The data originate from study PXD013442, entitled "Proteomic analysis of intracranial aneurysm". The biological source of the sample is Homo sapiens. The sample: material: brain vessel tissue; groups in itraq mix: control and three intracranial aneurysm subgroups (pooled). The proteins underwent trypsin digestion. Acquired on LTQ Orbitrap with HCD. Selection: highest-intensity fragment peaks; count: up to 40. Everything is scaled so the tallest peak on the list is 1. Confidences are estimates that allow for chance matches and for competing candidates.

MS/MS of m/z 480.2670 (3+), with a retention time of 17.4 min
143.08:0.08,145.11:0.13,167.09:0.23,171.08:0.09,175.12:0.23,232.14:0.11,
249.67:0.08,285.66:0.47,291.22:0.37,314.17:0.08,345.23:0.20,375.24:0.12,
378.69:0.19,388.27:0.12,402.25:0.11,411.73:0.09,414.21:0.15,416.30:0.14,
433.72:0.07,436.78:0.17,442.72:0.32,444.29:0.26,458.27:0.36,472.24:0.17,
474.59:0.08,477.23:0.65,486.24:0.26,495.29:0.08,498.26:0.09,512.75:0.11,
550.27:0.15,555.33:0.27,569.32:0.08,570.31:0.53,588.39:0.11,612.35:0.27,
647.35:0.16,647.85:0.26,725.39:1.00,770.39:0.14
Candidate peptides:
- [+144.1021]-SIVPQGGSH[+57.0215]SLR 0.90
Modified residues: an iTRAQ 4-plex tag on the N-terminus and carbamidomethylation on H9; Molecular formula: C58[13C]3H103N20[15N]O19; Theoretical neutral mass: 1437.7810 Da; Precursor error: -1.3 ppm; Cleavages seen: 7 of 11; From protein: Basement membrane-specific heparan sulfate proteoglycan core protein (HSPG2, P98160); Position in protein: 1686-1697; Measured neutral mass: 1437.779 Da
Ions assigned: y(1) = 175.12, y(3) = 375.24, y(4) = 569.32, y(7) = 770.39, y(9)^2+ = 498.26, b(1) = 232.14, b(2) = 345.23, b(3) = 444.29, a(3) = 416.30, precursor-NH3^3+ = 474.59, cleaved tag = 145.11